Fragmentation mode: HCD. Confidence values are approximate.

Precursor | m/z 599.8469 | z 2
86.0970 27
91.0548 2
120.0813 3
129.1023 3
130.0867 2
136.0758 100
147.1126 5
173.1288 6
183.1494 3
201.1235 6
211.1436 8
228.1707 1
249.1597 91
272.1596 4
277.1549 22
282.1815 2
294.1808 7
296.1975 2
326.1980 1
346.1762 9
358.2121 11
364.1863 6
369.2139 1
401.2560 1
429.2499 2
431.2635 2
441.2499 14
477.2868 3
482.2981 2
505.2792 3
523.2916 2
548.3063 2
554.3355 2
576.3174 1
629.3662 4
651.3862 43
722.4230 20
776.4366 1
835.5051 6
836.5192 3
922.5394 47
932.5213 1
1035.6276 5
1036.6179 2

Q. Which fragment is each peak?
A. y1 at 147.11; y2 at 294.18; y3 at 441.25; y4 at 554.34; y5 at 651.39; y5²⁺ at 326.20; y6 at 722.42; y7 at 835.51; y8 at 922.54; y9 at 1035.63; b2 at 277.15; b3 at 364.19; b5 at 548.31; y1-H2O at 129.10; y1-NH3 at 130.09; b3-H2O at 346.18; a2 at 249.16; int(LS-CO) at 173.13; int(PL-CO) at 183.15; int(LS) at 201.12; int(PL) at 211.14; int(SLA) at 272.16; int(LAP) at 282.18; int(PLF) at 358.21; int(SLAP) at 369.21; int(APLF) at 429.25; int(PLFF) at 505.28; Imm-L/I at 86.10; Imm-F at 120.08; Imm-Y at 136.08

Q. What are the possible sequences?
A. YLSLAPLFFK (confidence 0.99)